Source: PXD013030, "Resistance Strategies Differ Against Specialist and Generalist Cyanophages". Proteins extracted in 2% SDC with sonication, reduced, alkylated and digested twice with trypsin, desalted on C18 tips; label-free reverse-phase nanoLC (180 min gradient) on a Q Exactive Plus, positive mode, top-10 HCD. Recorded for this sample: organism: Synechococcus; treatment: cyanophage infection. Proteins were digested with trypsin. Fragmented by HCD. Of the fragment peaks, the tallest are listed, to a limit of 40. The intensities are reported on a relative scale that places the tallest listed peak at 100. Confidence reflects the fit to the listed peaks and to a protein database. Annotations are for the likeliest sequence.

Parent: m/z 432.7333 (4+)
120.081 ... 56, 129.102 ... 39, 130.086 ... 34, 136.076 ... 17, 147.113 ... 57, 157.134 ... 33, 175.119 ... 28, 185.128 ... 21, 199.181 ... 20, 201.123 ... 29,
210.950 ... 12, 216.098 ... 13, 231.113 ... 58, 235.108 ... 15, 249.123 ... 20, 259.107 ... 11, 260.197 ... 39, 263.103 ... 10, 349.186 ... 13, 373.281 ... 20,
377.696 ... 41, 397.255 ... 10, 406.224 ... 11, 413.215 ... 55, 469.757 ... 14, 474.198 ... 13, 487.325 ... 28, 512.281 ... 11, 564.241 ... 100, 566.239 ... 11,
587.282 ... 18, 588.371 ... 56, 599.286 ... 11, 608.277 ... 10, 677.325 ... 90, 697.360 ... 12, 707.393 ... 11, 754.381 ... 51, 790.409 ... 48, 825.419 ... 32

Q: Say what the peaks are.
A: 147.113 [y1], 260.197 [y2], 397.255 [y3], 512.281 [y4], 697.360 [y6], 349.186 [y6++], 754.381 [y7], 377.696 [y7++], 825.419 [y8], 413.215 [y8++], 469.757 [y9++], 564.241 [b4], 677.325 [b5], 790.409 [b6], 129.102 [y1-H2O], 130.086 [y1-NH3], 157.134 [internal-LA-CO], 185.128 [internal-LA], 136.076 [imm(Y)]

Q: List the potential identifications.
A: ERYDILLAGGQDHLK (0.99)

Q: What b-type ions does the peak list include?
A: b4, b5 and b6.

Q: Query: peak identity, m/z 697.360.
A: The ion y6 gives the peak at m/z 697.360; it corresponds to the last 6 residues (GQDHLK), charge 1+.

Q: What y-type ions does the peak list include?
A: y1, y2, y3, y4, y6, y7, y8 and y9.

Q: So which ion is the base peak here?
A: Peak at m/z 564.241, assigned b4: the first 4 residues (ERYD), charge 1+.